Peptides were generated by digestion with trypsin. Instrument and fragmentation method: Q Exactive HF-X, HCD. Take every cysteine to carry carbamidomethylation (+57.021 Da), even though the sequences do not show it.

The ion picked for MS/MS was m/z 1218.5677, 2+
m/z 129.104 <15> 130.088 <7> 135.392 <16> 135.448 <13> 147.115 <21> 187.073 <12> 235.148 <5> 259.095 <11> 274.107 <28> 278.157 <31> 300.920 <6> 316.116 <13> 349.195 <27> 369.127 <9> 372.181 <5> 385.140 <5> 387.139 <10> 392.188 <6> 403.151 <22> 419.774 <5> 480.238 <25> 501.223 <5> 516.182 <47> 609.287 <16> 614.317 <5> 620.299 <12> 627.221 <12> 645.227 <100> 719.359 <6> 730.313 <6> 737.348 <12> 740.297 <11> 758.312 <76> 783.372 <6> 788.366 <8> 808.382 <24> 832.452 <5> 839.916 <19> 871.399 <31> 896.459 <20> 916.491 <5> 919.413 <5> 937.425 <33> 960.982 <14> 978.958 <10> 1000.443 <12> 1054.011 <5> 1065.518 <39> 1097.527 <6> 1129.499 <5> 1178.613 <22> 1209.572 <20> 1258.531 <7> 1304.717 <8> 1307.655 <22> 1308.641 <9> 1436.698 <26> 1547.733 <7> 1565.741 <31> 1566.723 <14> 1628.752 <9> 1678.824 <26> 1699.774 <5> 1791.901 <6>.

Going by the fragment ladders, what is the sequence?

From precursor m/z 1218.5677 and charge 2+, the neutral mass comes to 2435.121 Da.

Start at 19.018 (water plus a proton) and follow the y series from the C-terminus:
y1 147.115: +128.097 = K
y2 278.157: +131.042 = M
y3 349.195: +71.038 = A
y4 480.238: +131.043 = M
y5 609.287: +129.049 = E
y6 737.348: +128.061 = Q
y7 808.382: +71.034 = A
y8 937.425: +129.043 = E
y9 1065.518: +128.093 = K
y10 1178.613: +113.095 = L/I
y11 1307.655: +129.042 = E
y12 1436.698: +129.043 = E
y13 1565.741: +129.043 = E
y14 1678.824: +113.083 = L/I
y15 1791.901: +113.077 = L/I
Beyond the last y ion, up to the whole peptide (MH+): 644.23 = a stretch that the mass alone does not identify

The b series is read from the N-terminus and starts from a proton (1.007):
b(n) 387.139: +386.132 = a stretch that the mass alone does not identify
b(n) 516.182: +129.043 = E
b(n) 645.227: +129.045 = E
b(n) 758.312: +113.085 = L/I
b(n) 871.399: +113.087 = L/I
b(n) 1000.443: +129.044 = E
b(n) 1258.531: +258.088 = maybe E + E
b(n) 1628.752: +370.221 = a stretch that the mass alone does not identify

Result: <386.132>EELLEEELKEAQEMAMK, incomplete where a mass is shown. L stands for leucine or isoleucine, which have the same mass.

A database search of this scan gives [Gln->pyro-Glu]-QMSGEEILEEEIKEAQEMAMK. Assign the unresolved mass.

386.132 Da is [Gln->pyro-Glu]-QMSG, whose residues add up to 386.126.
Whole peptide: calculated 2435.091 Da, measured 2435.121.

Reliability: very strong, 99%
Peak identities: 645.23 = b6; 758.31 = b7; 516.18 = b5; 1065.52 = y9; 937.43 = y8; 1565.74 = y13; 278.16 = y2; 871.40 = b8; 274.11 = internal SGE; 349.20 = y3; 1678.82 = y14; 1436.70 = y12; 480.24 = y4; 808.38 = y7; 1178.61 = y10; 1307.66 = y11; 403.15 = internal SGEE; 147.12 = y1; 896.46 = y15(2+); 1209.57 = prec-H2O(2+); 839.92 = y14(2+); 609.29 = y5; 129.10 = y1-H2O; 960.98 = y16(2+); 316.12 = internal GEE; 187.07 = internal GE; 1000.44 = b9; 627.22 = b6-H2O; 737.35 = y6; 259.10 = internal EE; 740.30 = b7-H2O; 978.96 = b17(2+); 387.14 = b4; 369.13 = b4-H2O; 1628.75 = b14; 130.09 = y1-NH3; 1258.53 = b11; 1547.73 = y13-H2O; 1791.90 = y15; 1097.53 = y19(2+); 730.31 = a7; 783.37 = y13(2+); 1054.01 = y18(2+); 372.18 = internal EEI; 919.41 = y8-H2O; 501.22 = internal LEEE